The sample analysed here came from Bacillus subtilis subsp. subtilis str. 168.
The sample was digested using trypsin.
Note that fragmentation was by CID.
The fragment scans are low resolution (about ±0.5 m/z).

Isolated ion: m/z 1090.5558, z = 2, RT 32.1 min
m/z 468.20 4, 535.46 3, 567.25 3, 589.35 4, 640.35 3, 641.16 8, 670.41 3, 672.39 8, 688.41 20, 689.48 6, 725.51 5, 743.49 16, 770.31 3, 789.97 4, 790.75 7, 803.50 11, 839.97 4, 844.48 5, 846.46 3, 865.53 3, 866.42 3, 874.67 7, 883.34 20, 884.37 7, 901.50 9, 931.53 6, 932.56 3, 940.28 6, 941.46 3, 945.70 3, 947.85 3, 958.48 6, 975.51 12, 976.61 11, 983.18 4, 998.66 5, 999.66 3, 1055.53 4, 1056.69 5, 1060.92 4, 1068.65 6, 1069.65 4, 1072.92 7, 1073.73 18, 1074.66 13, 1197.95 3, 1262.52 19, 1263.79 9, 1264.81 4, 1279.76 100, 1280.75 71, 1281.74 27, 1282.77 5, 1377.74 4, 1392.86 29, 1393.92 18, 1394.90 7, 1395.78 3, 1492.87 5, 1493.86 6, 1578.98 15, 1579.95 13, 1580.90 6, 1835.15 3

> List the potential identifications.
SQAESVWLPNHKDVLETAR
Conf.: high, 99%

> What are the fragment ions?
mz,ion
589.35,y5
640.35,y11(2+)
670.41,y6-18
688.41,y6
689.48,y6 13C
770.31,b7-18
789.97,y13(2+)
803.50,y7
883.34,y15(2+)
901.50,b8
931.53,y8
932.56,y8 13C
983.18,y17(2+)
998.66,b9
999.66,b9 13C
1068.65,y9
1069.65,y9 13C
1279.76,y11
1280.75,y11 13C
1377.74,b12
1392.86,y12
1393.92,y12 13C
1492.87,b13
1578.98,y13
1579.95,y13 13C

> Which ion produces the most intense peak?
You are looking at y11 at m/z 1279.76, which corresponds to the last 11 residues (PNHKDVLETAR), charge 1+.